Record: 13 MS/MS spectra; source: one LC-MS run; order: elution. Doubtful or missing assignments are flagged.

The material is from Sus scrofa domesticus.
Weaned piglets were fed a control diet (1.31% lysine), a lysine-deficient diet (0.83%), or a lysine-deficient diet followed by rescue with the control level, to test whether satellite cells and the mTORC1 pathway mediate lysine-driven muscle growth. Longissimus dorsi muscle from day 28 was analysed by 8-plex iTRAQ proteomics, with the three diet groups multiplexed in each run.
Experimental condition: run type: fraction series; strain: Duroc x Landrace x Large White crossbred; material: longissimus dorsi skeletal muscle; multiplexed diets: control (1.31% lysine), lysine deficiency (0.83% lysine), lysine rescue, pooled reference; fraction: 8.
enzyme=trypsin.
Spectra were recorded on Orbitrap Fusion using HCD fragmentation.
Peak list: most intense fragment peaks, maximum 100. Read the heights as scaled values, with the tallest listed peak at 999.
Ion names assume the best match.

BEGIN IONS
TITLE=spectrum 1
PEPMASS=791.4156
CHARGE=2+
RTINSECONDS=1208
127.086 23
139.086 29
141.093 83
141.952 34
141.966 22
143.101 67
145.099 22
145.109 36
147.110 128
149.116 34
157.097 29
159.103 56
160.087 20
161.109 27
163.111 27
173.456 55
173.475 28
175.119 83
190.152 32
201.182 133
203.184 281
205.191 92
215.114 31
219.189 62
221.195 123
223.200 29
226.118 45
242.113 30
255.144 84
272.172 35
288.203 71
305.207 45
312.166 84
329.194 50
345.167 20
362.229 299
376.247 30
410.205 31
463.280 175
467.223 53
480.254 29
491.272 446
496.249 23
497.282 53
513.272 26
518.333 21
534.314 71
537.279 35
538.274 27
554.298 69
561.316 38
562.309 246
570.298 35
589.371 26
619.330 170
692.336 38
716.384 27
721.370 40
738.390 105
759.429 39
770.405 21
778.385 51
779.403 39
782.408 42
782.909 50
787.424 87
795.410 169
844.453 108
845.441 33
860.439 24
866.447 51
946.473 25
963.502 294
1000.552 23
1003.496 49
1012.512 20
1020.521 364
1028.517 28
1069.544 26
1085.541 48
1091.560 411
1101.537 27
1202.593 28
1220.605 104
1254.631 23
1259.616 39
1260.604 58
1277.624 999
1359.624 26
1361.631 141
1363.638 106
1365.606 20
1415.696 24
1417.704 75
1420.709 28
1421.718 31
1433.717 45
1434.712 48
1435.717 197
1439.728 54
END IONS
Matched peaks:
y1	175.119
y2	272.172
y3	329.194
y5	497.282
y6	554.298
y8	738.390
y9	795.410
y10	866.447
y11	963.502
y12	1020.521
y13	1091.560
y14	1220.605
b1	362.229
b2	491.272
b3	562.309
b4	619.330
b5	716.384
b6	787.424
b7	844.453
b9	1028.517
b10	1085.541
y2-NH3	255.144
y3-NH3	312.166
y5-NH3	480.254
y6-NH3	537.279
y8-NH3	721.370
y9-NH3	778.385
y11-NH3	946.473
y12-NH3	1003.496
y14-H2O	1202.593
a2	463.280
a3	534.314
a6	759.429
p-H2O++	782.408
p-NH3++	782.909
int. AGP	226.118
int. AGP[Oxidation]	242.113
int. PAGP[Oxidation]A	410.205
int. PAGP[Oxidation]AG	467.223
Proposed sequence: [iTRAQ8plex]-GEAGPAGP[Oxidation]AGPAGPR (0.70)

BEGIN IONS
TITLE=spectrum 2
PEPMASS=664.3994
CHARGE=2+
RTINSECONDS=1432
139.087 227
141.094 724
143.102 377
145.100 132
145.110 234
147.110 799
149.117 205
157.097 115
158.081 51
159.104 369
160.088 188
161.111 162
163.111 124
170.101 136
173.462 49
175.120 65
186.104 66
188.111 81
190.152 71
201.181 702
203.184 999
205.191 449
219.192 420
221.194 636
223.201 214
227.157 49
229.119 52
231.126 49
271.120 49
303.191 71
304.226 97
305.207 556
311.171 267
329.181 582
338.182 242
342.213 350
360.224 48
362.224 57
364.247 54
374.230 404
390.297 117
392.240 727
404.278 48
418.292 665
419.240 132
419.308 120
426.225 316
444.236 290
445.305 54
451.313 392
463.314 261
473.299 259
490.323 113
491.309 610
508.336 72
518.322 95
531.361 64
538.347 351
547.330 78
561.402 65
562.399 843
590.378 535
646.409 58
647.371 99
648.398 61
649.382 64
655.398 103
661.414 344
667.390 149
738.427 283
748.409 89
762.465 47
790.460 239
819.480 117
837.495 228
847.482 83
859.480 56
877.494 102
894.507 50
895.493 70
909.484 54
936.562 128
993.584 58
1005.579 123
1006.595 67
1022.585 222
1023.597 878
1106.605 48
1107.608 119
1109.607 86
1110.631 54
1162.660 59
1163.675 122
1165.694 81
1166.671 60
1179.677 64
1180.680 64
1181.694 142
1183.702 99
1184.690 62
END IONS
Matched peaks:
y1	451.313
y2	538.347
y3	667.390
y4	738.427
y5	837.495
y6	936.562
b1	392.240
b2	491.309
b3	590.378
b4	661.414
b5	790.460
b6	877.494
y3-H2O	649.382
y5-H2O	819.480
b2-H2O	473.299
b6-H2O	859.480
a1	364.247
a2	463.314
a5	762.465
p-H2O++	655.398
Proposed sequence: [iTRAQ8plex]-SVVAESK[iTRAQ8plex] (0.99)
PTMs: an iTRAQ 8-plex tag on the N-terminus and an iTRAQ 8-plex tag on K7
Explained intensity: 23%
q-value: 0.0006

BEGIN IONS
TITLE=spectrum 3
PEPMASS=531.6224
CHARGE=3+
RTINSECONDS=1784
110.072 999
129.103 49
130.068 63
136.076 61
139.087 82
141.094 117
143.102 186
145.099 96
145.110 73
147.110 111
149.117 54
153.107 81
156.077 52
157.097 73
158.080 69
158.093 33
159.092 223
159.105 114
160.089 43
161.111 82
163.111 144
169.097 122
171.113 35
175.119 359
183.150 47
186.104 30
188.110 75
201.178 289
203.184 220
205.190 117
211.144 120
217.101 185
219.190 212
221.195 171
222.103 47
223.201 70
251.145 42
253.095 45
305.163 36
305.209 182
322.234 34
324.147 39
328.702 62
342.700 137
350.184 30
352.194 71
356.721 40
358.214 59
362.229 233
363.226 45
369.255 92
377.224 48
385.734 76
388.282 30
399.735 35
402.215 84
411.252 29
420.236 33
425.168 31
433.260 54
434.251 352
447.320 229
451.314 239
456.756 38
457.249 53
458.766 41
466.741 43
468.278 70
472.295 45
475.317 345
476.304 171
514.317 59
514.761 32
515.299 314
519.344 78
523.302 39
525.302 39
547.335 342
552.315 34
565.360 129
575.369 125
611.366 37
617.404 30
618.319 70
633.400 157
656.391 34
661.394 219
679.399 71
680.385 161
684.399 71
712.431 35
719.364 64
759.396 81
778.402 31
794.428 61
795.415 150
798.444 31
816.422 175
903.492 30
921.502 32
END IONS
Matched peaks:
y1	451.314
y2	565.360
y3	680.385
y4	795.415
y5++	466.741
b1	362.229
b2	475.317
b3	661.394
b4	798.444
b4++	399.735
b5++	457.249
b6++	514.761
y4-NH3	778.402
a2	447.320
a3	633.400
imm. H	110.072
imm. W	159.092
whole tag	305.209
Proposed sequence: [iTRAQ8plex]-GIWHN[Deamidated]DNK[iTRAQ8plex] (0.99)
PTMs: an iTRAQ 8-plex tag on the N-terminus, deamidation on N5 and an iTRAQ 8-plex tag on K8
Explained intensity: 32%
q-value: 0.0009

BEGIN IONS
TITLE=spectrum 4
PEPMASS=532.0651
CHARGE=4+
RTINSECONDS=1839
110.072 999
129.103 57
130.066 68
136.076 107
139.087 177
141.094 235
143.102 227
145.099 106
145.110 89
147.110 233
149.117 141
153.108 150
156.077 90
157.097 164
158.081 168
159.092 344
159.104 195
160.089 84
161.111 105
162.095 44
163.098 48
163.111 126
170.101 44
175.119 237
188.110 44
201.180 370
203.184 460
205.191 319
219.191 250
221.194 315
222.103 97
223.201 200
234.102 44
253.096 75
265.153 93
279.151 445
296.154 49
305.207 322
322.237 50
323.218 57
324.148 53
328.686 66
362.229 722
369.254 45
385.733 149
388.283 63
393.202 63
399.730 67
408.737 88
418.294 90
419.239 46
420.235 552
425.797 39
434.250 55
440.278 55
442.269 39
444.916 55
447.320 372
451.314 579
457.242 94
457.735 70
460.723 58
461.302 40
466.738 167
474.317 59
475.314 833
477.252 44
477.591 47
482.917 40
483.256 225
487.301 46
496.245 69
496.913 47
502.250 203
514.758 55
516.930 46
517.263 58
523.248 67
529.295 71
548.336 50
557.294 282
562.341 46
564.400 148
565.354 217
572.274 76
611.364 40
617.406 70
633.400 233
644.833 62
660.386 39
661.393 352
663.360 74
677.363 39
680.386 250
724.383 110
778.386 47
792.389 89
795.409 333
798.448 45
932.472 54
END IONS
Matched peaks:
y1	451.314
y2	564.400
b1	420.235
b2	557.294
b2++	279.151
b3++	328.686
b4++	393.202
b6+++	444.916
b7++	724.383
b7+++	483.256
a2	529.295
int. K[iTRAQ8plex]DD	663.360
imm. H	110.072
Proposed sequence: [iTRAQ8plex]-DHVEK[iTRAQ8plex]DDIIK[iTRAQ8plex] with an M+1 precursor (0.99)
PTMs: an iTRAQ 8-plex tag on the N-terminus, an iTRAQ 8-plex tag on K5 and an iTRAQ 8-plex tag on K10
Explained intensity: 23%
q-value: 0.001

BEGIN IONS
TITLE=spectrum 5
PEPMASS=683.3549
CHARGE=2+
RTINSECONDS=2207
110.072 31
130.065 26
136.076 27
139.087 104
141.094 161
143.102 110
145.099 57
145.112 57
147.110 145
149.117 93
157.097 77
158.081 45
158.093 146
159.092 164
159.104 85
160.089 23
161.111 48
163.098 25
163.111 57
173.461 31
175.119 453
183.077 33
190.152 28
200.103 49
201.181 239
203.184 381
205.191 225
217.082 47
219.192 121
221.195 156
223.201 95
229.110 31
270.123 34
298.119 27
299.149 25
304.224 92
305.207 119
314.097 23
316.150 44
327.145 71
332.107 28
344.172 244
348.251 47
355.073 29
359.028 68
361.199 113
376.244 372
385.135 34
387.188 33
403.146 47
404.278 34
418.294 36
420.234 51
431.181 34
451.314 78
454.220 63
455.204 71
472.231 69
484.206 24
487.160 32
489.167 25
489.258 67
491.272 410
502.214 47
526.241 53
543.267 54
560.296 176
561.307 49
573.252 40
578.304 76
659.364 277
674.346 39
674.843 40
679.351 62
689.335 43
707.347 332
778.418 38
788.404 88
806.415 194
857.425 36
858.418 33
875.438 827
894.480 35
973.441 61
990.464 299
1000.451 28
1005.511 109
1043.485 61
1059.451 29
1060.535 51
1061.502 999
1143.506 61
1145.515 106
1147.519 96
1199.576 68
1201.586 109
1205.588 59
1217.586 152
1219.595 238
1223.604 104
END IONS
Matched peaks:
y1	175.119
y2	361.199
y3	489.258
y4	560.296
y5	659.364
y6	788.404
y7	875.438
y8	990.464
b1	376.244
b2	491.272
b3	578.304
b4	707.347
b5	806.415
b7	1005.511
y1-NH3	158.093
y2-NH3	344.172
y3-NH3	472.231
y4-NH3	543.267
y7-H2O	857.425
y7-NH3	858.418
y8-NH3	973.441
b4-H2O	689.335
a1	348.251
p-H2O++	674.346
p-NH3++	674.843
int. AQ	200.103
int. SE	217.082
int. N[Deamidated]SE-H2O	314.097
int. SEV	316.150
int. N[Deamidated]SE	332.107
int. SEVA	387.188
int. N[Deamidated]SEV	431.181
imm. W	159.092
Proposed sequence: [iTRAQ8plex]-AN[Deamidated]SEVAQWR (0.99)
PTMs: an iTRAQ 8-plex tag on the N-terminus and deamidation on N2
Explained intensity: 46%
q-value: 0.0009

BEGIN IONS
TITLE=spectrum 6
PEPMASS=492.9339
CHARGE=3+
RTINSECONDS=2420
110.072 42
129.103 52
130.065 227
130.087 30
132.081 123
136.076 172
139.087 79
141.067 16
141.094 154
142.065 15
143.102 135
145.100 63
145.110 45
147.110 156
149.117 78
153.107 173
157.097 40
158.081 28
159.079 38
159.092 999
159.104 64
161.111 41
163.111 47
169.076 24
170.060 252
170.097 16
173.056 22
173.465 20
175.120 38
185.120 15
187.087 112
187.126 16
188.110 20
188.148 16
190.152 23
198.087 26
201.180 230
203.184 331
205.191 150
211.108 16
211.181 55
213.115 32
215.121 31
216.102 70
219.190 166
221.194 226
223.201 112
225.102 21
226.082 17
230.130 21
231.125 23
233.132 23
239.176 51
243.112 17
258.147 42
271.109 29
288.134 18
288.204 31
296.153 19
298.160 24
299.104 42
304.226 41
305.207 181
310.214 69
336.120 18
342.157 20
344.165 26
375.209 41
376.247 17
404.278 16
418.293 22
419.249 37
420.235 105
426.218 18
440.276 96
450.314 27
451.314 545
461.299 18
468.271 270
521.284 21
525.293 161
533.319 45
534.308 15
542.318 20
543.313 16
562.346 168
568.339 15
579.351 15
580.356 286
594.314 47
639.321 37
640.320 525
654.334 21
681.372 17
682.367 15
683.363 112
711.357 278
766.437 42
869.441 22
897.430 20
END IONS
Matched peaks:
y1	451.314
y2	580.356
y3	766.437
b1	468.271
b2	525.293
b3	640.320
b4	711.357
b5	897.430
y2-H2O	562.346
y3-NH3++	375.209
a1	440.276
a4	683.363
a5	869.441
int. GN[Deamidated]	173.056
imm. Y	136.076
imm. W	159.092
Proposed sequence: [iTRAQ8plex]-YGN[Deamidated]AWEK[iTRAQ8plex] (0.99)
PTMs: an iTRAQ 8-plex tag on the N-terminus, deamidation on N3 and an iTRAQ 8-plex tag on K7
Explained intensity: 43%
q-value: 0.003

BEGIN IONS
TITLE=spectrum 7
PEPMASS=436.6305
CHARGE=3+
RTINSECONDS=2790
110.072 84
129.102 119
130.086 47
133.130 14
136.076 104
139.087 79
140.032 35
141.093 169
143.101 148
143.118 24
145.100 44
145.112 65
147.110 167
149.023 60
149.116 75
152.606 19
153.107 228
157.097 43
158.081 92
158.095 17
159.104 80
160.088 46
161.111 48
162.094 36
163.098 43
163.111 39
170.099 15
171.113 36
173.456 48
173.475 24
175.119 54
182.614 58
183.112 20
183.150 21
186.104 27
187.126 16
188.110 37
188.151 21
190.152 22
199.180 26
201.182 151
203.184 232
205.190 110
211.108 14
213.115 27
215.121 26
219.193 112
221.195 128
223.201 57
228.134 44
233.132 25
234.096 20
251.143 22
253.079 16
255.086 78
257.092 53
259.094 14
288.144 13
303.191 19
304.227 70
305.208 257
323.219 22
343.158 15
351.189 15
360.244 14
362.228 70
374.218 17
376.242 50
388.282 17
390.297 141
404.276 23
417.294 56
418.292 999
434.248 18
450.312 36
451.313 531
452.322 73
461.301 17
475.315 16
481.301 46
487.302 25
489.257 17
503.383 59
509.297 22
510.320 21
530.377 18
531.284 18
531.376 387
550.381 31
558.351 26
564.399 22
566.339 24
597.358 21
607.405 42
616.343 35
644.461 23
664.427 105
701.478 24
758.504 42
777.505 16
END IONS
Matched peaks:
y1	451.313
y2	550.381
y3	607.405
y4	664.427
y5	777.505
b1	418.292
b2	531.376
b3	644.461
b4	701.478
b5	758.504
a1	390.297
a2	503.383
int. LGG	228.134
whole tag	305.208
Proposed sequence: [iTRAQ8plex]-IILGGVK[iTRAQ8plex] (0.98)
PTMs: an iTRAQ 8-plex tag on the N-terminus and an iTRAQ 8-plex tag on K7
Explained intensity: 39%
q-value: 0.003
Protein's organism: Sus scrofa

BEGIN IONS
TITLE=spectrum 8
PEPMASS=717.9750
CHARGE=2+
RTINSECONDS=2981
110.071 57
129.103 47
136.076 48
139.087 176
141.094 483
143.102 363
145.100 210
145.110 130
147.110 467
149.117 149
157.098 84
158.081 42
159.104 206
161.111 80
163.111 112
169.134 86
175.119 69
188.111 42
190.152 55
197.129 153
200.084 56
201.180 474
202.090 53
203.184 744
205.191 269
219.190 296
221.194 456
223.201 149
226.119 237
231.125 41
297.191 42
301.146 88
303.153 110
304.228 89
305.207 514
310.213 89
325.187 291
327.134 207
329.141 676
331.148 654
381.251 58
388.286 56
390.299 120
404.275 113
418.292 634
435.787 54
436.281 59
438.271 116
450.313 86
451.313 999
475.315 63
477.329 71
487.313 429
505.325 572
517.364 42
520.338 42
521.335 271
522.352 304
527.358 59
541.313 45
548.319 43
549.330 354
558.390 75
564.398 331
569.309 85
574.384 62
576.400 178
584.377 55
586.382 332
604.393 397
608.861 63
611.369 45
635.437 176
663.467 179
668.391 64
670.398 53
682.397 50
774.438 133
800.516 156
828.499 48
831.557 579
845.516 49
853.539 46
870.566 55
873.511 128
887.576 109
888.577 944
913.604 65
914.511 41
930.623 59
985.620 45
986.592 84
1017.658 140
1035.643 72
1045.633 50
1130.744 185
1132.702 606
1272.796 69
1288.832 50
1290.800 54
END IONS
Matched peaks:
y1	451.313
y2	522.352
y3	635.437
y5	831.557
y6	930.623
y7	1017.658
b1	418.292
b2	505.325
b3	604.393
b5	800.516
b6	913.604
b2-H2O	487.313
b3-H2O	586.382
a1	390.299
a2	477.329
a3	576.400
int. PVI	310.213
int. PVIA	381.251
Proposed sequence: [iTRAQ8plex]-LSVPVIAK[iTRAQ8plex] (0.98)
PTMs: an iTRAQ 8-plex tag on the N-terminus and an iTRAQ 8-plex tag on K8
Explained intensity: 28%
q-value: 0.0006

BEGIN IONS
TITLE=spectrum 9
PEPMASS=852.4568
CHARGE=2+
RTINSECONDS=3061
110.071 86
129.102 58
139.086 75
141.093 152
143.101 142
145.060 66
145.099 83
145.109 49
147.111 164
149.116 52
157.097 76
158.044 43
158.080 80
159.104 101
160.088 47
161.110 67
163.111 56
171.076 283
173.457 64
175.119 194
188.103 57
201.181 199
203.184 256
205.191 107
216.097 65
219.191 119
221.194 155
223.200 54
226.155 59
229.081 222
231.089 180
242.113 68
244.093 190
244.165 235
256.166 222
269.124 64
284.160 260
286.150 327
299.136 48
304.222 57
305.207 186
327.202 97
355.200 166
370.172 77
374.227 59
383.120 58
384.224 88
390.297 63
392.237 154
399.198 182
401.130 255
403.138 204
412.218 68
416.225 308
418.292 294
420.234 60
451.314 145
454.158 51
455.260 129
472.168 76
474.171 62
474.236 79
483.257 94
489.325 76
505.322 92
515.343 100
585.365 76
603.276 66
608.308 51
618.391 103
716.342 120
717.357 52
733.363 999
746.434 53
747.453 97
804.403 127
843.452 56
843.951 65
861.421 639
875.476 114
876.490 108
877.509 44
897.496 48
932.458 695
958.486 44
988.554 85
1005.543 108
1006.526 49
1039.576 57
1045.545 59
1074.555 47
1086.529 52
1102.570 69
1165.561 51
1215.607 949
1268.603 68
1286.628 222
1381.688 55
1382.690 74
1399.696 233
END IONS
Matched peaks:
y1	175.119
y2	286.150
y4	474.236
y5	603.276
y8	958.486
y9	1086.529
y10	1215.607
y10++	608.308
y11	1286.628
b1	418.292
b2	489.325
b4	746.434
b5	875.476
b6	988.554
y2-NH3	269.124
y11-H2O	1268.603
a1	390.297
p-H2O++	843.452
p-NH3++	843.951
Proposed sequence: [iTRAQ8plex]-LAEQELIETSE[Dehydrated]R (0.80)

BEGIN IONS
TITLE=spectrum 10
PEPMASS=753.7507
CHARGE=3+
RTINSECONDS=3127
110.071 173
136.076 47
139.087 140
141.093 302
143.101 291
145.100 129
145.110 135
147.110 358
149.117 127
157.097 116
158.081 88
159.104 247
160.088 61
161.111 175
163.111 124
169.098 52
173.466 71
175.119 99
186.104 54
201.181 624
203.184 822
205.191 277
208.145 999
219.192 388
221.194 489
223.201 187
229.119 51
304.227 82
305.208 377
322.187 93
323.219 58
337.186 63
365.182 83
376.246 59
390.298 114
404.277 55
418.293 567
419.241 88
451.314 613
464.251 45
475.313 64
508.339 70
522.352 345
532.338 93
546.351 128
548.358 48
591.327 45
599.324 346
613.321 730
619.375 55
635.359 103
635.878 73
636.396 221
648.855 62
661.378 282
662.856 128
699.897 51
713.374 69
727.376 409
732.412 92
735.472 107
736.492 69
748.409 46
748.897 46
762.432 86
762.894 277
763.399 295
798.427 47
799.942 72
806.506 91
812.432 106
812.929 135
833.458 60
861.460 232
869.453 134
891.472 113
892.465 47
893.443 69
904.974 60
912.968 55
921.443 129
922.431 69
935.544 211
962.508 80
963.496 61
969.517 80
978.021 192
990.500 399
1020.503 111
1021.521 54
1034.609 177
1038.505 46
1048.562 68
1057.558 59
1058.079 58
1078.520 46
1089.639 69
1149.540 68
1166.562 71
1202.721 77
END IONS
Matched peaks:
y1	451.314
y2	522.352
y3	636.396
y4	735.472
y5	806.506
y6	935.544
y7	1034.609
b11++	613.321
b12++	662.856
b13++	727.376
b14++	762.894
b15++	812.432
b16++	869.453
b17++	904.974
y3-NH3	619.375
b14++ isotope	763.399
b15++ isotope	812.929
Proposed sequence: LAQRLQDAEEAVEAVNAK[iTRAQ8plex] (0.55)

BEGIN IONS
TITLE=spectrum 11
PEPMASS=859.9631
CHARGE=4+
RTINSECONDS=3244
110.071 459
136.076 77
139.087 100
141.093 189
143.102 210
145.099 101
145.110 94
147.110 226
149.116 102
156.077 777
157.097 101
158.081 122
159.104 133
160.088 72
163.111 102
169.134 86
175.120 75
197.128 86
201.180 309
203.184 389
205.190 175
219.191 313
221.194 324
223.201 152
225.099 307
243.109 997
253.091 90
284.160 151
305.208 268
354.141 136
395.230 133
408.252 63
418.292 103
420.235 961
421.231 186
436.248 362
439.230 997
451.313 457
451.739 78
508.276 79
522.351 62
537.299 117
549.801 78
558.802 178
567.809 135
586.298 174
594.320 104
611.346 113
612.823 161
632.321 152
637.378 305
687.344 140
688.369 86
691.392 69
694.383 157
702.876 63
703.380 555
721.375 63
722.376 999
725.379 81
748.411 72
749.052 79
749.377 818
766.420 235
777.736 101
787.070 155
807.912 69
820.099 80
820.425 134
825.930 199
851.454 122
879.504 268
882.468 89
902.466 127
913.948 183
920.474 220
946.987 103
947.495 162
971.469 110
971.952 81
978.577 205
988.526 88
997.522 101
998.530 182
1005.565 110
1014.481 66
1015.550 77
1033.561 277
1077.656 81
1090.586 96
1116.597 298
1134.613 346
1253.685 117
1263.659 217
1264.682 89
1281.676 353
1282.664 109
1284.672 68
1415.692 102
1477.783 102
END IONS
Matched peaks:
y1	451.313
y3	637.378
y4	766.420
y5	879.504
y6	978.577
y7	1077.656
b1	420.235
b3	632.321
b5++	612.823
b9++	825.930
b10++	882.468
b11++	946.987
b12++	997.522
b14+++	749.377
b15+++	787.070
b16+++	820.099
y4-H2O	748.411
y15-H2O++	998.530
b7-H2O++	702.876
b12-H2O++	988.526
int. THD	354.141
int. PDC[Carbamidomethyl]K[iTRAQ8plex]P	902.466
imm. H	110.071
b7-H2O++ isotope	703.380
b11++ isotope	947.495
Proposed sequence: [iTRAQ8plex]-DPDC[Carbamidomethyl]K[iTRAQ8plex]PTIDLETHDIVVIEGEK[iTRAQ8plex] with an M+1 precursor (0.99)
PTMs: an iTRAQ 8-plex tag on the N-terminus, carbamidomethylation on C4, an iTRAQ 8-plex tag on K5 and an iTRAQ 8-plex tag on K22
Explained intensity: 30%
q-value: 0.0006

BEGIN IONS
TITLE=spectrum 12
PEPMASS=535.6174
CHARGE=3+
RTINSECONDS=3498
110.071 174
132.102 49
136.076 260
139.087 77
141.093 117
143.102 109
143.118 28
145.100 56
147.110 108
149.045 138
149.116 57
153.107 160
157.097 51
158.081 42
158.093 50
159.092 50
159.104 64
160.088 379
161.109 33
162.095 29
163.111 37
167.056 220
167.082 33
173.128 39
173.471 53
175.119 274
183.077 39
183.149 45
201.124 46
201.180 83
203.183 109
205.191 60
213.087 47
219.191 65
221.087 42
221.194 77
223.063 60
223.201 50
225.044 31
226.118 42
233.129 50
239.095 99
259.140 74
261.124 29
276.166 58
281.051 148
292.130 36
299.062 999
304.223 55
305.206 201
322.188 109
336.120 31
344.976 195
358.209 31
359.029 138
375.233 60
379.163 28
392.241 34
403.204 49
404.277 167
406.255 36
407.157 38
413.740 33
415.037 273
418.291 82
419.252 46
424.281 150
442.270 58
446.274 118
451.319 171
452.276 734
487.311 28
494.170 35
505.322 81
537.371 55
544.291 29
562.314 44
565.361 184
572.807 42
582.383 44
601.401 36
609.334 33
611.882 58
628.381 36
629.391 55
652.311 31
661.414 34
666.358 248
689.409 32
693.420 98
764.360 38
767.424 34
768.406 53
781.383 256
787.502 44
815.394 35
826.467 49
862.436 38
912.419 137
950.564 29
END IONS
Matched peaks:
y1	175.119
y2	276.166
y3	375.233
y4	446.274
y5	609.334
y6	666.358
y7	781.383
y8	912.419
b1	452.276
b2	565.361
b3	693.420
y1-NH3	158.093
y2-NH3	259.140
y3-NH3	358.209
y7-NH3	764.360
a1	424.281
a2	537.371
int. GYA	292.130
int. N[Deamidated]GY	336.120
int. N[Deamidated]GYA	407.157
imm. Y	136.076
Proposed sequence: [iTRAQ8plex]-FLQMN[Deamidated]GYAVTR (0.90)
PTMs: an iTRAQ 8-plex tag on the N-terminus and deamidation on N5
Explained intensity: 30%

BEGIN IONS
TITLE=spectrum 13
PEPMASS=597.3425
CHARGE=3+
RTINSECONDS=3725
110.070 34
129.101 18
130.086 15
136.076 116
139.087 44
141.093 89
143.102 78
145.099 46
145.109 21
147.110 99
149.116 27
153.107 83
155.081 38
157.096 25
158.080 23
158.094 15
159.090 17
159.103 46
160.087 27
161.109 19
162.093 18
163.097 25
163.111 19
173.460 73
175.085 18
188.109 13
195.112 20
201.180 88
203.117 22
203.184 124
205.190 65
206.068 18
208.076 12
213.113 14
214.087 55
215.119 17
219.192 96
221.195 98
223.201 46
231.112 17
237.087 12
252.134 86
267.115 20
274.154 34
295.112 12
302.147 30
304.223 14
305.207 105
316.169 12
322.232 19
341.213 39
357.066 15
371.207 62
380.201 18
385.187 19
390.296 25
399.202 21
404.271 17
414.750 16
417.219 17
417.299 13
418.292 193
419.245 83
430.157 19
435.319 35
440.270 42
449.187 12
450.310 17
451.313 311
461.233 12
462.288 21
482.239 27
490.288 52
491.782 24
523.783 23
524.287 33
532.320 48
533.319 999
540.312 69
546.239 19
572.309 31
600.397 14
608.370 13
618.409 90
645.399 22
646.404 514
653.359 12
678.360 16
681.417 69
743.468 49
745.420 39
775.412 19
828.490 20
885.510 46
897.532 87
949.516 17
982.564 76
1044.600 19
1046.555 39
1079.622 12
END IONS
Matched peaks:
y1	451.313
y3	745.420
y5	949.516
y6	1046.555
y6++	523.783
y7++	572.309
b1	418.292
b2	533.319
b3	646.404
b4	743.468
b6	897.532
b7	1044.600
y3-CH4SO	681.417
y4-CH4SO	828.490
y5-CH4SO	885.510
y6-CH4SO	982.564
y6-CH4SO++	491.782
y7-CH4SO++	540.312
a1	390.296
a3	618.409
int. PG	155.081
int. PP	195.112
int. PPG	252.134
int. PGF	302.147
int. PPGF	399.202
int. PPGFM[Oxidation]	546.239
y6++ isotope	524.287
Proposed sequence: [iTRAQ8plex]-LDLPPGFM[Oxidation]FK[iTRAQ8plex] with an M+1 precursor (0.99)
PTMs: an iTRAQ 8-plex tag on the N-terminus, oxidation on M8 and an iTRAQ 8-plex tag on K10
Explained intensity: 53%
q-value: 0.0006